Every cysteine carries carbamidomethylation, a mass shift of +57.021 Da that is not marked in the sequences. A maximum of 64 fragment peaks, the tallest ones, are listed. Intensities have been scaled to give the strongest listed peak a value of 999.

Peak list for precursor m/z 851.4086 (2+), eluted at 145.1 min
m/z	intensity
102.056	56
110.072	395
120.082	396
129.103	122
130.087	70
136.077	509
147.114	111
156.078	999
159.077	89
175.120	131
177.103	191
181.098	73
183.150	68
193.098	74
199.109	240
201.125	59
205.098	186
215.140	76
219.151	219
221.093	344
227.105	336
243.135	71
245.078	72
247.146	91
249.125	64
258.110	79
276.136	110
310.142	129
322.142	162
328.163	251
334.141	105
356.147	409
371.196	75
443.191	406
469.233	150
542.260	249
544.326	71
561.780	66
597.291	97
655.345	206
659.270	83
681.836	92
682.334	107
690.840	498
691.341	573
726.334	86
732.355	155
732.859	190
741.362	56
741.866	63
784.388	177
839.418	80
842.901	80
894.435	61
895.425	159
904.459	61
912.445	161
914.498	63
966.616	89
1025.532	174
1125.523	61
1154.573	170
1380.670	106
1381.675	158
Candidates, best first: {"YGTPEELQELVDTAH": "very high"}
Theoretical neutral mass: 1700.7893 Da | Explained intensity: 76% | Bond coverage: 11 of 14 | Protein's organism: Homo sapiens | Order not fixed by the main ion series: Y1-G2, P4-E5, T13-A14
Ion assignments:
ion	m/z
immonium E	102.056
immonium H	110.072
immonium Y	136.077
y1	156.078
internal GT	159.077
internal TP-H2O	181.098
a2	193.098
internal TP	199.109
internal EL-CO	215.140
b2	221.093
internal PE	227.105
internal EL	243.135
internal QE	258.110
b3	322.142
y3	328.163
internal PEE	356.147
internal ELQ	371.196
y4	443.191
internal PEEL	469.233
y5	542.260
internal PEELQ	597.291
y6	655.345
b6-H2O	659.270
y12-H2O++	681.836
y12-H2O++ isotope	682.334
y12++	690.840
y12++ isotope	691.341
internal PEELQE	726.334
y13-H2O++	732.355
y13-H2O++ isotope	732.859
y13++	741.362
y13++ isotope	741.866
y7	784.388
p-NH3++	842.901
y8-H2O	894.435
y8-NH3	895.425
y8	912.445
y9	1025.532
y10	1154.573
y12	1380.670
y12 isotope	1381.675

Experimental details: Organism: Homo sapiens. The sample: method: Q Exactive, LC-MS/MS. The data were collected using HCD fragmentation.